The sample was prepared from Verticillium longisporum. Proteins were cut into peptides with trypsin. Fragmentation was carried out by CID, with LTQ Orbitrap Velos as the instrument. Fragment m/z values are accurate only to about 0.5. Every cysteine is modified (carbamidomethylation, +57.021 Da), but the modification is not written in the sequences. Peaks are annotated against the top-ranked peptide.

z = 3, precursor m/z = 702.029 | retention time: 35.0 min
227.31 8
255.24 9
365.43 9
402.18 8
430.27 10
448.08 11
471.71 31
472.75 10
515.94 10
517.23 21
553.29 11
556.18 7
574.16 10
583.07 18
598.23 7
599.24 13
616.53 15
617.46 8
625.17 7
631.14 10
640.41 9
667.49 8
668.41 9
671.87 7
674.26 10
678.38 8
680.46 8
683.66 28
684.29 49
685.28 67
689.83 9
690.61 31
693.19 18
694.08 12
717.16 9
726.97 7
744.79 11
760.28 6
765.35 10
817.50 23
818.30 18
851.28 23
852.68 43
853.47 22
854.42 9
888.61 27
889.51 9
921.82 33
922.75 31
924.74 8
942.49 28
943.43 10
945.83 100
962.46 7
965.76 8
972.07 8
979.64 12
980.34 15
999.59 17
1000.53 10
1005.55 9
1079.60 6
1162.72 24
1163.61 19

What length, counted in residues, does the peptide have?
Number of residues: 19.

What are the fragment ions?
y17++ 945.83
b7 685.28
y15++ 852.68
y8 942.49
y16++ 888.61
b11 1162.72
y14++ 817.50
b11 M+1 1163.61
b10 999.59
y5 616.53
b18++ 979.64
y9++ 553.29
b10 M+1 1000.53
y8 M+1 943.43
b7-NH3 or y18+++ 668.41
b7-H2O 667.49
y8-H2O 924.74
y13++ 760.28

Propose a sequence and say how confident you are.
TLNAADVGEKYPQTPMQIK (99%)

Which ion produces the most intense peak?
The ion y17++ gives the peak at m/z 945.83; it corresponds to the last 17 residues (NAADVGEKYPQTPMQIK), charge 2+.

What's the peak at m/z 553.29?
m/z 553.29 represents y9++, namely the last 9 residues (YPQTPMQIK), charge 2+.

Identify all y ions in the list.
y5, y8, y9, y13, y14, y15, y16 and y17.

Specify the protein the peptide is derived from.
Crh-like protein (BN1708_003385, A0A0G4LG79), residues 233 to 251; the same sequence is also encoded elsewhere (other genes: 2).